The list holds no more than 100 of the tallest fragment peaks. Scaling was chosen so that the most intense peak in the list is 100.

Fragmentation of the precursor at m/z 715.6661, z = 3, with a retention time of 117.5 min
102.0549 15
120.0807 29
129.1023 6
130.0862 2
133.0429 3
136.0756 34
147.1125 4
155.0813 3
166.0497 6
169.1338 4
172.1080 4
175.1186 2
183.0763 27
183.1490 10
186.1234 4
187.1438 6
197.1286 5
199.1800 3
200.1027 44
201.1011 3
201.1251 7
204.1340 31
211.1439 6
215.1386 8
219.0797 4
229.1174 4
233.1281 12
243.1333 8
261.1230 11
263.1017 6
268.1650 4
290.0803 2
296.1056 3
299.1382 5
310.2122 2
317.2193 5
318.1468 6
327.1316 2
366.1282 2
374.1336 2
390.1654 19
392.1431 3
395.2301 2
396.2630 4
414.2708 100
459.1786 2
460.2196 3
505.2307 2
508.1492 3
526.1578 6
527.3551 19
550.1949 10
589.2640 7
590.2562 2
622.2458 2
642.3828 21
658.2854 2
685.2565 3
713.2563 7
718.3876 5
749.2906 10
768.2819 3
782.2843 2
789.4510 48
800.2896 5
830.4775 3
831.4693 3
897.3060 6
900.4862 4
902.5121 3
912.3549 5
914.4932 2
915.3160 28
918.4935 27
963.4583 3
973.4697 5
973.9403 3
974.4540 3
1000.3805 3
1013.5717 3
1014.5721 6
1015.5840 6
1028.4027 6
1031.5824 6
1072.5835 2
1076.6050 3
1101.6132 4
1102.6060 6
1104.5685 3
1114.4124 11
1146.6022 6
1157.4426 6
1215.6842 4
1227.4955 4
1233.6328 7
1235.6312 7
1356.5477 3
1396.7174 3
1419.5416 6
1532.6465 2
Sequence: AQPYEC[Carbamidomethyl]YSDLEFDIPIGK
Est. probability: 0.99
Mods: carbamidomethylation on C6
Chemical formula: C97H141N21O32S
Calculated mass: 2143.9772 Da
Assigned peaks: y(1) +K (147.1125) | y(2) +G (204.1340) | y(3) +I (317.2193) | y(4) +P (414.2708) | y(5) +I (527.3551) | y(6) +D (642.3828) | y(7) +F (789.4510) | y(7)++ (395.2301) | y(8) +E (918.4935) | y(9) +L (1031.5824) | y(10) +D (1146.6022) | y(11) +S (1233.6328) | b(2) +AQ (200.1027) | b(4) +PY (460.2196) | b(5) +E (589.2640) | b(6) +C[Carbamidomethyl] (749.2906) | b(7) +Y (912.3549) | b(9) +SD (1114.4124) | b(10) +L (1227.4955) | b(11) +E (1356.5477) | y(1)-H2O (129.1023) | y(1)-NH3 (130.0862) | y(2)-H2O (186.1234) | y(4)-H2O (396.2630) | y(8)-H2O (900.4862) | y(9)-H2O (1013.5717) | b(2)-NH3 (183.0763) | a(2) (172.1080) | int(IP-CO) (183.1490) | int(DL-CO) (201.1251) | int(IP) (211.1439) | int(LE-CO) (215.1386) | int(DL) (229.1174) | int(PY-CO) (233.1281) | int(LE) (243.1333) | int(PY) (261.1230) | int(FD) (263.1017) | int(PIG) (268.1650) | int(EC[Carbamidomethyl]) (290.0803) | int(YSD) (366.1282) | int(EFD-H2O) (374.1336) | int(PYE) (390.1654) | int(EFD) (392.1431) | int(DLEF) (505.2307) | int(C[Carbamidomethyl]YSD) (526.1578) | int(PYEC[Carbamidomethyl]) (550.1949) | int(PYEC[Carbamidomethyl]Y) (713.2563) | int(PYEC[Carbamidomethyl]YS) (800.2896) | imm E (102.0549) | imm F (120.0807) | imm C(cam) (133.0429) | imm Y (136.0756)

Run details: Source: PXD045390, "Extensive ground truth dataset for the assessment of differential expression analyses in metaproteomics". The proteins were cleaved with trypsin. Fragment spectra were generated by HCD and measured on Orbitrap Exploris 480.